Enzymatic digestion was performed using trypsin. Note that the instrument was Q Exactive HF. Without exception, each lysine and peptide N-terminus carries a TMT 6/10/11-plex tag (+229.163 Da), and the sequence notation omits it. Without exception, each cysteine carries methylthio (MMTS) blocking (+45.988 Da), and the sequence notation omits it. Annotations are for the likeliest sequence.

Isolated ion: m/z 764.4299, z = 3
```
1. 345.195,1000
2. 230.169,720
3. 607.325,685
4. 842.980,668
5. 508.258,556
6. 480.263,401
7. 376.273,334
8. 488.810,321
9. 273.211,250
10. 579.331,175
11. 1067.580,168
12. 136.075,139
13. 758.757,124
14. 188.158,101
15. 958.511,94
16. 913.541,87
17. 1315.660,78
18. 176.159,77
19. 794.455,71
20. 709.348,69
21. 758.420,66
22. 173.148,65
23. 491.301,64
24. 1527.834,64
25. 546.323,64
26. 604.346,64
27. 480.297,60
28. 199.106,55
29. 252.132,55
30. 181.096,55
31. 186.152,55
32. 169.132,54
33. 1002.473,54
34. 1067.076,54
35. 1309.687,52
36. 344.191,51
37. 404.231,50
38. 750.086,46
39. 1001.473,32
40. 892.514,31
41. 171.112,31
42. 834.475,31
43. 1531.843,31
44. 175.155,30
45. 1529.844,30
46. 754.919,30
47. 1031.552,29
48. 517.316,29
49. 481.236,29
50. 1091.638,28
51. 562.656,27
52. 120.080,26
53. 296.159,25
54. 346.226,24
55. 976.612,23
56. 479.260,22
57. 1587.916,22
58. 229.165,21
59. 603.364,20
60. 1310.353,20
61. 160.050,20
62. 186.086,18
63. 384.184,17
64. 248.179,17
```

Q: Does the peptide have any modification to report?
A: No reportable modification.

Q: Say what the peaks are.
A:
y(1)	376.273
y(2)	491.301
y(4)	976.612
y(4)++	488.810
y(5)	1091.638
y(5)++	546.323
y(10)++	794.455
y(11)++	842.980
y(12)++	892.514
b(1)	345.195
b(2)	508.258
b(3)	607.325
b(10)	1315.660
b(13)++	958.511
y(4)-NH3++	480.297
a(2)	480.263
a(3)	579.331
p-H2O+++	758.420
p-NH3+++	758.757
internal-PT-CO	171.112
internal-PT-H2O	181.096
internal-AN	186.086
internal-PT	199.106
internal-PPT	296.159
internal-PTAN	384.184
internal-PPTAN	481.236
immonium Y	136.075
intact tag	230.169

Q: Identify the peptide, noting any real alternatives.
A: DYVPPTANLDQKDK
Match confidence: firm

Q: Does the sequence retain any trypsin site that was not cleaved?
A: Missed cleavages: 1; C-terminal to K12.

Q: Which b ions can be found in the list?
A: b1, b2, b3, b10 and b13.

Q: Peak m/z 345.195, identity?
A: The signal at m/z 345.195 corresponds to b(1), namely the first residue (D), charge 1+.

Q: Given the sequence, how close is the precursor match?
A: Using the theoretical m/z of 764.4332, one obtains an error of -4.3 ppm.